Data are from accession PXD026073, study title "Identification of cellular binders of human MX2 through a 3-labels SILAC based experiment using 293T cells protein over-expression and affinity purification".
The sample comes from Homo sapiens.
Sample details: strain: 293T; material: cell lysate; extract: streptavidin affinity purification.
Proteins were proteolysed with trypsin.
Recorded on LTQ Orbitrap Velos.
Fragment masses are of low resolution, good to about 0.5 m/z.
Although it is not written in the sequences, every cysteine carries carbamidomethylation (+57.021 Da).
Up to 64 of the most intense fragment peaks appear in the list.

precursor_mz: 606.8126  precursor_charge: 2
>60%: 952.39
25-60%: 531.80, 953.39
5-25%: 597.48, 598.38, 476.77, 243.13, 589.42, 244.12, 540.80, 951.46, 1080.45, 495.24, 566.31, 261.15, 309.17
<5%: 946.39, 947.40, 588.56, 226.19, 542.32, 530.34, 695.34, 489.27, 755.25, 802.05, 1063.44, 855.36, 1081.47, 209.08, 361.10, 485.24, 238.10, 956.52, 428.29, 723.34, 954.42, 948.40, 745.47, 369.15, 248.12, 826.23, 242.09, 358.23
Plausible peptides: {"K(+4)QPCEAWAGR(+6)": "99%"}
Mass error: -0.7 ppm
Bonds covered: 8 of 9
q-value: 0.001
Species: Homo sapiens
Observed mass: 1211.611 Da
Identified fragments: 238.10 (y2) | 243.13 (b2-18) | 261.15 (b2) | 309.17 (y3) | 358.23 (b3) | 476.77 (y8^2) | 495.24 (y4) | 531.80 (y9-18^2) | 540.80 (y9^2) | 566.31 (y5) | 695.34 (y6) | 855.36 (y7) | 952.39 (y8) | 953.39 (y8 M+1) | 1063.44 (y9-17) | 1080.45 (y9) | 1081.47 (y9 M+1)